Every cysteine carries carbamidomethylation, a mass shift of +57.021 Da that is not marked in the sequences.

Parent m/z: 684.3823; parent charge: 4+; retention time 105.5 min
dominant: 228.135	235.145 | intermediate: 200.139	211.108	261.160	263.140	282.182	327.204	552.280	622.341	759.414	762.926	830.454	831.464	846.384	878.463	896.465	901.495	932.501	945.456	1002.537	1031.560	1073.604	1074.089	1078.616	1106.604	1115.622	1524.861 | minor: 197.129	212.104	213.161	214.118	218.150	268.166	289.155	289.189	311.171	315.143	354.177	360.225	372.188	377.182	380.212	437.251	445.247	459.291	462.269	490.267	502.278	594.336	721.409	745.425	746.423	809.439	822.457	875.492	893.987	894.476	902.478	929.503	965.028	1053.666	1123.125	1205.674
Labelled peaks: 218.150 -> y2 +AK, 289.189 -> y3 +A, 360.225 -> y4 +A, 459.291 -> y5 +V, 759.414 -> y7 +HY, 380.212 -> y7++, 830.454 -> y8 +A, 901.495 -> y9 +A, 1002.537 -> y10 +T, 1115.622 -> y11 +L, 1524.861 -> y15, 762.926 -> y15++, 831.464 -> y16++ +H, 1123.125 -> y23++, 228.135 -> b2 +LN, 327.204 -> b3 +V, 490.267 -> b4 +Y, 1073.604 -> b11, 822.457 -> y16-H2O++, 211.108 -> b2-NH3, 200.139 -> a2, 462.269 -> a4, 212.104 -> internal PN, 213.161 -> internal VL, 214.118 -> internal NV, 235.145 -> internal VY-CO, 263.140 -> internal VY, 311.171 -> internal PNV, 377.182 -> internal NVY
Sequence: LNVYVGGGSLIHPNVVLTAAHYVAAAK, very strong, 99%
Modifications: none; Precursor error: +1.3 ppm; Bond coverage: 14 of 26; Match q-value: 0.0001; Neutral mass: 2733.500 Da; Residues the ladder does not order: L1-N2, V5-I11, P13-V16, H21-Y22, A26-K27

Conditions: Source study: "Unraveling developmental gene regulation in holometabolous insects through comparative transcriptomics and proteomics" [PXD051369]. The sample is from Bombyx mori. Experimental condition: material: whole animal; time: egg, freshly laid (white); stage: egg. Peptides were produced with trypsin as the protease. Precursors were fragmented using HCD; instrument: Orbitrap Exploris 480.